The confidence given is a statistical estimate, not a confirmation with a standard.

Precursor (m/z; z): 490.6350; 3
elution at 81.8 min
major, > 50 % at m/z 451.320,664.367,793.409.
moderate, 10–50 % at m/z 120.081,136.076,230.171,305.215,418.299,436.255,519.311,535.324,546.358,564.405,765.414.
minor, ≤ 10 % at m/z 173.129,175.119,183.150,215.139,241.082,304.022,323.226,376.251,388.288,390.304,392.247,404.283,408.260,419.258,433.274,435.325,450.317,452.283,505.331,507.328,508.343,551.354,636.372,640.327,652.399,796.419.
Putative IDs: {"[TMTpro]-MVEEILK[TMTpro]": 0.98}
Modifications: a TMTpro tag on the N-terminus and a TMTpro tag on K7 | Chemical formula: C54[13C]14H118N10[15N]4O18S | Precursor error: +0.8 ppm | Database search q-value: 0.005 | Order not fixed by the main ion series: none
Assignments: 451.320 is y1; 793.409 is b4; 664.367 is b3; 436.255 is b1; 564.405 is y2; 535.324 is b2; 305.215 is tag ion; 765.414 is a4; 408.260 is a1; 636.372 is a3; 507.328 is a2

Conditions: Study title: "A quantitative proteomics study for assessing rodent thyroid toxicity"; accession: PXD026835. Species sampled: Rattus norvegicus. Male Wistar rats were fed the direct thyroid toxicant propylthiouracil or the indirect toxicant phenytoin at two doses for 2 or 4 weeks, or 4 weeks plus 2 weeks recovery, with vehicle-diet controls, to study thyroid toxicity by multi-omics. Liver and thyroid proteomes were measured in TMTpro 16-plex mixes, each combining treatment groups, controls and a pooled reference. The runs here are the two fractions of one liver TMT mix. The sample: strain: Wistar (RjHan:WI), male; material: liver; fraction: 1. Protein digestion was performed with trypsin. The fragmentation method was HCD, and the measurements were made on Q Exactive HF.